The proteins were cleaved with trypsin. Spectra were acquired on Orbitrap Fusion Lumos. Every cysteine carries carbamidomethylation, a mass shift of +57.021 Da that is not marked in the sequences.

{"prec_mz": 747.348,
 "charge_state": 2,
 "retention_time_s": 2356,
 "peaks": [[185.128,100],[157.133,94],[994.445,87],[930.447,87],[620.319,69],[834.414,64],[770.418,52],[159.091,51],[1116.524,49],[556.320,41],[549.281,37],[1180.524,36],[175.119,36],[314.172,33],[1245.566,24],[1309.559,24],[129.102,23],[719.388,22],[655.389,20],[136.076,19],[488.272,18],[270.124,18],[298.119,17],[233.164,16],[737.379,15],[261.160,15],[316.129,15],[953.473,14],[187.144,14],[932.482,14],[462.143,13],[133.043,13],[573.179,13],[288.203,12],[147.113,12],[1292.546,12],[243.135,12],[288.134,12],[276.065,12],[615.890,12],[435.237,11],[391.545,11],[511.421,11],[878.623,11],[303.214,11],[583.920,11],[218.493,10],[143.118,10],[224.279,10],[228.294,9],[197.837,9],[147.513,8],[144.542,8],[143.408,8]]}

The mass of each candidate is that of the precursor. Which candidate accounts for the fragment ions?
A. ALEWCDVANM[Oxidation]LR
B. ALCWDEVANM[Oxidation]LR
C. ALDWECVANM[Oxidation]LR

Which one? A, ALEWCDVANM[Oxidation]LR.

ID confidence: 99%
Marked peaks: b2 185.13, a2 157.13, y8 994.45, y8-64 930.45, y5 620.32, y7 834.41, y7-64 770.42, immonium W 159.09, y9-64 1116.52, y5-64 556.32, y4 549.28, y9 1180.52, y1 175.12, b3 314.17, y10-64 1245.57, y10 1309.56, y6 719.39, y6-64 655.39, int(EW-18) 298.12, int(EW) 316.13, int(WCD) 462.14, immonium C(cam) 133.04, y2 288.20, y10-17 1292.55, int(LE) 243.14, int(EW-28) 288.13, int(CD) 276.07, y3 435.24